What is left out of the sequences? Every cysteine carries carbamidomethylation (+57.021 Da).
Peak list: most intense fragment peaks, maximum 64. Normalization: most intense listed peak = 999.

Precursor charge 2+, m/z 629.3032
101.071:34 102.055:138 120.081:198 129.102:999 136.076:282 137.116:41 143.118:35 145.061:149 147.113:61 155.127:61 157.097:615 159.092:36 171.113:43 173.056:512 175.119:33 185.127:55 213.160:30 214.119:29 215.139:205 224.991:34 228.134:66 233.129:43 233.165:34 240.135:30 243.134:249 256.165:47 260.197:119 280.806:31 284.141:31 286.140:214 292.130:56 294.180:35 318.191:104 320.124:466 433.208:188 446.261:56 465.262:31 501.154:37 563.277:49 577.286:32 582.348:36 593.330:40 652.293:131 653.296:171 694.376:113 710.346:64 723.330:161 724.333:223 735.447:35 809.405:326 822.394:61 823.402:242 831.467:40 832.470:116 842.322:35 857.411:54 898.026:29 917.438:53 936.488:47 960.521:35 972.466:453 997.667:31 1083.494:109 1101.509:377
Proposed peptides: {"(+43.01)-IEYDTFGELK": "99%"}
Formula: C57H84N12O20
Share of listed intensity explained: 54%
Protein match: Fumarate hydratase, mitochondrial (FH, P07954)
Position in protein: 52-61
Species: Homo sapiens
Stretches of unproven order: G7-E8
Fragment ions: 102.055: immonium E; 120.081: immonium F; 129.102: a1; 136.076: immonium Y; 147.113: y1; 157.097: b1; 215.139: internal EL-CO; 243.134: internal EL; 260.197: y2; 286.140: b2; 446.261: y4; 593.330: y5; 694.376: y6; 809.405: y7; 972.466: y8; 1083.494: y9-H2O; 1101.509: y9

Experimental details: The sample material stems from Homo sapiens. Conditions of this sample: material: cells; strain: 143B.TK- and its rho0 derivative (mixed); method: SILAC labelling, Q Exactive; silac mix: rho0 cells versus parental 143B.TK- cells. The sample was digested using trypsin. Fragmentation technique: HCD.